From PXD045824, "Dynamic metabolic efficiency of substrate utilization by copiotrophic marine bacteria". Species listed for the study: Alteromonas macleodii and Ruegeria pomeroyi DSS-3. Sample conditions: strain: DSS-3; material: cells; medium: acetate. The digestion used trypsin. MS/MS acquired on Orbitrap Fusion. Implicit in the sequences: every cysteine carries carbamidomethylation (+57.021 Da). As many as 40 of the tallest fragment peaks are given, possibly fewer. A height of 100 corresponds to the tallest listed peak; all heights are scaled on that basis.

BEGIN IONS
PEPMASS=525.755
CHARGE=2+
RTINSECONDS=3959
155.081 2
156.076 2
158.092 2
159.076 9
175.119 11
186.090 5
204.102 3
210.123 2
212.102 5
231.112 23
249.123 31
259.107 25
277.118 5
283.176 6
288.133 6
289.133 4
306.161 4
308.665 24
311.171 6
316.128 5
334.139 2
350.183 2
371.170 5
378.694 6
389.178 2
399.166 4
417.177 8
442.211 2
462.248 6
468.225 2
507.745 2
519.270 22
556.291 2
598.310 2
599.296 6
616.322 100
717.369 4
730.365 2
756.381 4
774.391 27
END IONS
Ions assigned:
- 155.081: int(PG)
- 158.092: y1-17
- 159.076: int(GT)
- 175.119: y1
- 212.102: int(PGG)
- 249.123: a2
- 259.107: b2-18
- 277.118: b2
- 289.133: y2-17
- 306.161: y2
- 308.665: y6^2+
- 311.171: int(PGGV)
- 316.128: b3-18
- 334.139: b3
- 350.183: y7-18^2+
- 378.694: y8-18^2+
- 417.177: b4-18
- 442.211: int(PGGVM)
- 462.248: y4
- 519.270: y5
- 599.296: y6-17
- 616.322: y6
- 717.369: y7
- 756.381: y8-18
- 774.391: y8
Ranking:
* EFGTPGGVMR - 99%
Matched intensity: 83%
Backbone bonds with an ion: 7 of 9
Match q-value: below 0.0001
Protein: Oligopeptide ABC transporter, periplasmic oligopeptide-binding protein (SPO0560, Q5LVY4)
Position in protein: 68-77
Stretches of unproven order: E1-F2, G7-V8